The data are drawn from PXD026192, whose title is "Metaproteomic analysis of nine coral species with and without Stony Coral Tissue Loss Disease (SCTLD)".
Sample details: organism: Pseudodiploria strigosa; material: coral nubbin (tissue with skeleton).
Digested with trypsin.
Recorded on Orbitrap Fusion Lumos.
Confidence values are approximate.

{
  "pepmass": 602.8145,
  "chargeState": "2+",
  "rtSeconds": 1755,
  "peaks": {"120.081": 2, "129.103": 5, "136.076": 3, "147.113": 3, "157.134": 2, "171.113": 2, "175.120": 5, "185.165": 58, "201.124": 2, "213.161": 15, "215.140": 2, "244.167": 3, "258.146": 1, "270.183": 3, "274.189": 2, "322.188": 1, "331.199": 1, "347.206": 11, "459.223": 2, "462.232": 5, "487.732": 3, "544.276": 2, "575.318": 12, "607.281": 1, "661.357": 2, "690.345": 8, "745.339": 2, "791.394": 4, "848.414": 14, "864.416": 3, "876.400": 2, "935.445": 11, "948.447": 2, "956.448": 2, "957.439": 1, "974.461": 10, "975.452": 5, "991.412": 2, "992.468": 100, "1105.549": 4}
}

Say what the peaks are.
{"171.113": "int IG", "175.120": "y1", "185.165": "a2", "213.161": "b2", "258.146": "int IGS", "270.183": "b3", "347.206": "y3", "459.223": "y9-H2O²⁺", "462.232": "y4", "487.732": "y10-H2O²⁺", "544.276": "y11-H2O²⁺", "575.318": "y5", "690.345": "y6", "791.394": "y7", "848.414": "y8", "935.445": "y9", "974.461": "y10-H2O", "992.468": "y10", "1105.549": "y11"}

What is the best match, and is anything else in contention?
VIGSGTN[Deamidated]LDTAR
Estimated probability: 0.99
Close rivals: none

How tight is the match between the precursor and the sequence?
By calculation the m/z is 602.8120, which means an error of +4.1 ppm.

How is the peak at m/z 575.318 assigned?
m/z 575.318 is assigned as y5, that is, the last 5 residues (LDTAR), charge 1+.

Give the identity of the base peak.
m/z 992.468 is assigned as y10, that is, the last 10 residues (GSGTNLDTAR), charge 1+.

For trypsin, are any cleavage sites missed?
None present.